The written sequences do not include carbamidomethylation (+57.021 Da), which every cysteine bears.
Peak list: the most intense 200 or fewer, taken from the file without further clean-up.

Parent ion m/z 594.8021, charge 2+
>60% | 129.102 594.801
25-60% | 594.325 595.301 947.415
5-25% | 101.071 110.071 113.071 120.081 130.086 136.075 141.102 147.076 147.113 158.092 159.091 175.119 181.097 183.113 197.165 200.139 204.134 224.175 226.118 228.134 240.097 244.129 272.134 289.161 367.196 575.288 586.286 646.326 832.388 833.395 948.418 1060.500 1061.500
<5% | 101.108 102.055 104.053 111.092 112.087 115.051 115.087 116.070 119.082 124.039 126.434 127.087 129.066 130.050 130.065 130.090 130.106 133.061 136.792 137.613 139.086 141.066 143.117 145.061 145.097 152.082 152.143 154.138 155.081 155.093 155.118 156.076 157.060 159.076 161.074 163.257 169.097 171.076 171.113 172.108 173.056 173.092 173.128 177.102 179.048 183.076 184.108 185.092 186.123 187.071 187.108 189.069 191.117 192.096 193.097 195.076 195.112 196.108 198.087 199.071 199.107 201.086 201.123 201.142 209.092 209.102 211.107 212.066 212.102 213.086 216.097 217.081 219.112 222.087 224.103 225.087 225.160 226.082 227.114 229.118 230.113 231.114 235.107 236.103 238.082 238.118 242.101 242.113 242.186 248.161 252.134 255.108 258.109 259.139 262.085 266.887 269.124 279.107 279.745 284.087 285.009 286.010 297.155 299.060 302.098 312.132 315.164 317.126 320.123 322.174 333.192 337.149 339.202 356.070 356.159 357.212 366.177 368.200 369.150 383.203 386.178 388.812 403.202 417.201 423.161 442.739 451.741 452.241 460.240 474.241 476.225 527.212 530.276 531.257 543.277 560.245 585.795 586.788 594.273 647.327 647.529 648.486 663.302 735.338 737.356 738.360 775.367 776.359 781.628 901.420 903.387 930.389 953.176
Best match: KLDGEATANNR (prob. 99%)
Modified residues: none; Formula: C47H81N17O19; Error: +0.2 ppm; Bond coverage: 10 of 10; Measured neutral mass: 1187.590 Da
Identified fragments: y1 = 175.119 | y2 = 289.161 | y3 = 403.202 | y4 = 474.241 | y5 = 575.288 | y6 = 646.326 | y7 = 775.367 | y8 = 832.388 | y9 = 947.415 | y10 = 1060.500 | b2 = 242.186 | b3 = 357.212 | b5 = 543.277 | y1-NH3 = 158.092 | y2-NH3 = 272.134 | y3-NH3 = 386.178 | y9-NH3 = 930.389 | b2-H2O = 224.175 | b2-NH3 = 225.160 | b3-H2O = 339.202 | a1 = 101.108 | precursor-H2O 2+ = 585.795 | precursor-NH3 2+ = 586.286 | precursor 2+ = 594.801 | int ATA-H2O = 226.118 | int GEA-H2O = 240.097 | int ATA = 244.129 | int GEA = 258.109 | int DGE-H2O = 284.087 | int DGE = 302.098 | imm. E = 102.055 | imm. R-NH3 = 112.087 | precursor-NH3 2+ 13C = 586.788 | precursor 2+ 13C = 595.301 | y6 13C = 647.327 | y8 13C = 833.395 | y9 13C = 948.418 | y10 13C = 1061.500

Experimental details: Sample origin: Brugia malayi. Worm lysis in SDS/DTT, FASP trypsin digestion, optional Fbs1-GYR N-glycopeptide enrichment, PNGase F deglycosylation in 18O water; nanoLC C18 (Aurora 25 cm) 180 min gradient, Q Exactive, top-10 stepped-energy HCD, technical triplicates. The sample: material: microfilariae; time: microfilariae; treatment: PNGase F deglycosylation in 18O water; extract: total tryptic peptides (no enrichment). The proteins had been digested by trypsin. Instrument: Q Exactive (fragmentation by HCD).